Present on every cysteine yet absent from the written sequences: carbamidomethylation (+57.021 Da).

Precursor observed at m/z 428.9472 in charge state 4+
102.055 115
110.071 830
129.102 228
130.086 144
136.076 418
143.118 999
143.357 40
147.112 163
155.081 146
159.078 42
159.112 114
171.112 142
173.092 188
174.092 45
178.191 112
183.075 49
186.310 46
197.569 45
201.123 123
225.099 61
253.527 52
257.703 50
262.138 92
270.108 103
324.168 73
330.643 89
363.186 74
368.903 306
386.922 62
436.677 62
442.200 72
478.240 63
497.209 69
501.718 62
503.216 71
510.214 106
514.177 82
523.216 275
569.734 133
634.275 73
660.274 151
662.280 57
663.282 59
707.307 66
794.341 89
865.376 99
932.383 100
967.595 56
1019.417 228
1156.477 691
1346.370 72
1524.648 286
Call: AVEASVHSSNAHCTDK
Posterior probability: 0.99
Monoisotopic mass: 1711.7584 Da | Mass error: +0.8 ppm | Cleavages seen: 10 of 15 | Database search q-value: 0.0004
Peak identities:
143.118 → a2
110.071 → imm H
1156.477 → y10
1524.648 → y14-H2O
523.216 → y4
1019.417 → y9
129.102 → y1-H2O
173.092 → y3-H2O++
147.112 → y1
660.274 → y5
130.086 → y1-NH3
171.112 → b2
569.734 → y10-H2O++
102.055 → imm E
510.214 → y9++
932.383 → y8
262.138 → y2
330.643 → y5++
363.186 → y3
324.168 → internal SVH
707.307 → y13++
225.099 → internal HS
663.282 → y12-NH3++

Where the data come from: Proteolysis: trypsin. MS instrument: Orbitrap Fusion Lumos.